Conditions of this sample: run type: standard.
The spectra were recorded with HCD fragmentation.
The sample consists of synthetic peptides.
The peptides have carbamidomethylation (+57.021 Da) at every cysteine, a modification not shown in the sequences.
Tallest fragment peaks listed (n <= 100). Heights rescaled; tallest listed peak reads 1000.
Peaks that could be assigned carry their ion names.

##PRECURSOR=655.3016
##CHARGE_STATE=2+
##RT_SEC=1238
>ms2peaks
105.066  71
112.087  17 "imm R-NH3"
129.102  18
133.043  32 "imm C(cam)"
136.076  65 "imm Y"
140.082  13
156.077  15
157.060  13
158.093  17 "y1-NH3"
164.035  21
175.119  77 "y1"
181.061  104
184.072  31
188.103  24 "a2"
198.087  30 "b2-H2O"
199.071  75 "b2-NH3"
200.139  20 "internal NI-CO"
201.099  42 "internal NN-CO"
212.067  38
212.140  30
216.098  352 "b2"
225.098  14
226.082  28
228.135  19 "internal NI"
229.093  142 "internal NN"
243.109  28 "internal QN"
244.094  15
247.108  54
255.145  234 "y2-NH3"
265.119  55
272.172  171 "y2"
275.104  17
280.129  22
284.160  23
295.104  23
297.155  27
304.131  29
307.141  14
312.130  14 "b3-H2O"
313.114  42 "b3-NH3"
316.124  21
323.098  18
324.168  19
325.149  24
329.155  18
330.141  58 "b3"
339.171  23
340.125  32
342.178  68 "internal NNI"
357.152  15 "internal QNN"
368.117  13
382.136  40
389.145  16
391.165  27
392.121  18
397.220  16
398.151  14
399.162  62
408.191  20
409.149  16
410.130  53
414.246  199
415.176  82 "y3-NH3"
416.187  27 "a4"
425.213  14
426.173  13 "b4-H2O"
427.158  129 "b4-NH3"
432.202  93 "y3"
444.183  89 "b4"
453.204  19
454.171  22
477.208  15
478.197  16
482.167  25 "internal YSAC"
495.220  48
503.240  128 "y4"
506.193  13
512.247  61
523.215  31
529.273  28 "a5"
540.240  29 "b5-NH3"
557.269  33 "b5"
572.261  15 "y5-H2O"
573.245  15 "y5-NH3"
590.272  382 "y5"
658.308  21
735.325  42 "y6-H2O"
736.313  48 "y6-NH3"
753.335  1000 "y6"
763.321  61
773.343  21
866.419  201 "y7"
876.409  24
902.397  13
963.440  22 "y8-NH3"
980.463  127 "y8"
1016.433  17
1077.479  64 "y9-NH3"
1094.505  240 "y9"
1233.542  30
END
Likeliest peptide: SQNNIYSACPR (0.99)
Elemental formula: C53H84N18O19S
Error: +0.4 ppm
Matched intensity: 71%
Backbone bonds with an ion: 9 of 10
Residues whose order the peaks leave open: S1-Q2